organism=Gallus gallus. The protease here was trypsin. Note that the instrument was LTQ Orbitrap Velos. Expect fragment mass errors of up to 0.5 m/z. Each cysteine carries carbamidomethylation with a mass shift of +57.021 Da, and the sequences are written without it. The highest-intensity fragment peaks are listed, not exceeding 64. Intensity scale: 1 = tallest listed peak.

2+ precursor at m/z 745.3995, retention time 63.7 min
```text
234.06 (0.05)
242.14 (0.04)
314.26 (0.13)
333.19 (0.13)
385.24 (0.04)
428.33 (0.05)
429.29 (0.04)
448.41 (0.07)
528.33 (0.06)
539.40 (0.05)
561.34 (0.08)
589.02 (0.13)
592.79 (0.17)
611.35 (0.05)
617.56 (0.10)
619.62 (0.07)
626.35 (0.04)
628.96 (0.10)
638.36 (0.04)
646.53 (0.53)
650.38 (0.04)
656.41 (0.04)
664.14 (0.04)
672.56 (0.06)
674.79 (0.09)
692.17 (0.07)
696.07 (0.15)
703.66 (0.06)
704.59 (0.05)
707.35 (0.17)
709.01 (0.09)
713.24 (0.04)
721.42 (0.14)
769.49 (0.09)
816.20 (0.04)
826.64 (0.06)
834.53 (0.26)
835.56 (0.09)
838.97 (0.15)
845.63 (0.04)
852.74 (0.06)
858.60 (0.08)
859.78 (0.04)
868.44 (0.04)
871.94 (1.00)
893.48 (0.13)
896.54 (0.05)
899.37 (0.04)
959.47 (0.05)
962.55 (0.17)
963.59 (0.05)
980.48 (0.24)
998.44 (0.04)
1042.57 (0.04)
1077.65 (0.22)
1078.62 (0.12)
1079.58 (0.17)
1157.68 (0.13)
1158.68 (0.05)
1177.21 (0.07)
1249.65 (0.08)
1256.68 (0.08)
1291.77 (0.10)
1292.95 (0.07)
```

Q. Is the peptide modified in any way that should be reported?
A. Modifications to report: none.

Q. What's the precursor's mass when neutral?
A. It is 1488.784 Da, since (m/z − 1.00728) × 2 gives that value.

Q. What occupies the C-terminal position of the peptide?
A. Lysine, symbol K.

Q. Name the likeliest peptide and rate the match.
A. VVDVDKLCLDVSK [99%]

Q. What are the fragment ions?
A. 314.26 = b3 | 333.19 = y3 | 448.41 = y4 | 528.33 = b5 | 539.40 = y9²⁺ | 561.34 = y5 | 589.02 = y10²⁺ | 628.96 = b11²⁺ | 638.36 = b6-H2O | 646.53 = y11²⁺ | 656.41 = b6 | 696.07 = y12²⁺ | 721.42 = y6 | 769.49 = b7 | 834.53 = y7 | 835.56 = y7+i | 962.55 = y8 | 963.59 = y8+i | 1042.57 = b9 | 1077.65 = y9 | 1078.62 = y9+i | 1157.68 = b10 | 1256.68 = b11 | 1291.77 = y11 | 1292.95 = y11+i

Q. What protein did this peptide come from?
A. Protein TENP (TENP, O42273), residues 154 to 166 (shared; other genes: 2).

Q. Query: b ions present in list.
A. b3, b5, b6, b7, b9, b10 and b11.

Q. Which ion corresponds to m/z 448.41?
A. The identity of the m/z 448.41 peak is y4: the last 4 residues (DVSK), charge 1+.

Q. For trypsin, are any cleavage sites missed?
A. Yes, 1; the enzyme did not cut after K6.